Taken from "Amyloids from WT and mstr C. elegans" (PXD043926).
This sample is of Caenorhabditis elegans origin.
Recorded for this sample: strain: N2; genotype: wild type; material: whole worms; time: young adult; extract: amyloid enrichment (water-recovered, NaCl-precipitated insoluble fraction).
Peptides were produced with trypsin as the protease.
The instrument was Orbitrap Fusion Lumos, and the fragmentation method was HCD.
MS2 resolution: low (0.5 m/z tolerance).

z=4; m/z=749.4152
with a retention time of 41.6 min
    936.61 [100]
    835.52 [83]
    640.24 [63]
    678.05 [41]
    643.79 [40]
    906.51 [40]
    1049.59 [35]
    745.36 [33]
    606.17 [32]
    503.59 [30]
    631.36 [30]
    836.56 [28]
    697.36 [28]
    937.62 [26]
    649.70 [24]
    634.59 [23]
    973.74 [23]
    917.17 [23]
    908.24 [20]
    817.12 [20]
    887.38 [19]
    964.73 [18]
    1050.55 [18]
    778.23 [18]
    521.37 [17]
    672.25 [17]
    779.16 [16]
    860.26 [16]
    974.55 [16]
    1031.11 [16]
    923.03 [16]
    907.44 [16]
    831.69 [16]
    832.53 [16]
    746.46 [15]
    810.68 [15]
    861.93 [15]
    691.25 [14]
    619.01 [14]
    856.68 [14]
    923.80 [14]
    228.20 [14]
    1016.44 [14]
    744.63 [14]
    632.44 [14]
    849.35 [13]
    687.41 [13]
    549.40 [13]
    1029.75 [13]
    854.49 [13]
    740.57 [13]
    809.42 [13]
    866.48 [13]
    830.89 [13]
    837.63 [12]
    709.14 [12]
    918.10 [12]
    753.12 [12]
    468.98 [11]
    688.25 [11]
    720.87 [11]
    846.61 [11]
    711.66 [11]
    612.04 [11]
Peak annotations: 228.20 -> b3, 468.98 -> y8++, 521.37 -> a6, 549.40 -> b6, 631.36 -> y5, 632.44 -> y5 M+1, 835.52 -> y7, 836.56 -> y7 M+1, 866.48 -> b16++, 906.51 -> b9, 907.44 -> b9 M+1, 917.17 -> b17++, 936.61 -> y8, 937.62 -> y8 M+1, 964.73 -> b18-H2O++, 973.74 -> b18++, 1049.59 -> y9, 1050.55 -> y9 M+1
Candidate sequences:
  AGVLAHLEDIRDEKLATILTGFQSQIR, very strong
PTMs: none
Mass error: +0.6 ppm
Share of listed intensity explained: 38%
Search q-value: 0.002
From protein: Myosin-4 (unc-54, P02566)
Stretches of unproven order: A1-V3, L4-H6, L7-D9, I10-A16, G21-F22, Q23-R27